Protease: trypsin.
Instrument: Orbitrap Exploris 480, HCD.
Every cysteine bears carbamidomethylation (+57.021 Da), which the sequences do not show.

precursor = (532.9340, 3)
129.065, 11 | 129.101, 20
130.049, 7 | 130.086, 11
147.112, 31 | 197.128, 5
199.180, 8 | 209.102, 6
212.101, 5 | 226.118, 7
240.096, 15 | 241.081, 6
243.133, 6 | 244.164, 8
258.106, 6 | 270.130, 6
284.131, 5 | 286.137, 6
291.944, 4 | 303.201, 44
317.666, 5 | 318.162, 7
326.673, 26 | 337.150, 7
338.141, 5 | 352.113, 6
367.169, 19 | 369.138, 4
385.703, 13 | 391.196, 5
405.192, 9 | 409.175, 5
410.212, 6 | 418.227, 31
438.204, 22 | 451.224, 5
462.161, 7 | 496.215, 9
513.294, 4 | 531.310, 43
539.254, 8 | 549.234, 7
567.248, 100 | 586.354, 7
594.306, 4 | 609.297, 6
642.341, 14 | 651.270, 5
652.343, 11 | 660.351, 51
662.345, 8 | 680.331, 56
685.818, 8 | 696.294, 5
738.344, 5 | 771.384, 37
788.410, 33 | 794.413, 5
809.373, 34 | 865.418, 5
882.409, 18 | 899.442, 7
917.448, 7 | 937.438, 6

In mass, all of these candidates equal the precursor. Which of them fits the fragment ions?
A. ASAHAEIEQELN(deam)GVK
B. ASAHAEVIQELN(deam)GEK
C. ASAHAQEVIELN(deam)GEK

(A)

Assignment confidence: confident, 99%
Fragment annotation: 147.112 is y1; 303.201 is y3; 418.227 is y4; 531.310 is y5; 660.351 is y6; 788.410 is y7; 917.448 is y8; 367.169 is b4; 438.204 is b5; 567.248 is b6; 284.131 is b6++; 680.331 is b7; 809.373 is b8; 405.192 is b8++; 937.438 is b9; 129.101 is y1-H2O; 130.086 is y1-NH3; 642.341 is y6-H2O; 771.384 is y7-NH3; 385.703 is y7-H2O++; 899.442 is y8-H2O; 212.101 is b3-H2O; 549.234 is b6-H2O; 410.212 is a5; 539.254 is a6; 209.102 is AH internal; 240.096 is EQ-H2O internal; 243.133 is EI internal; 258.106 is EQ internal; 286.137 is LN(deam)G internal; 338.141 is HAE internal; 451.224 is HAEI internal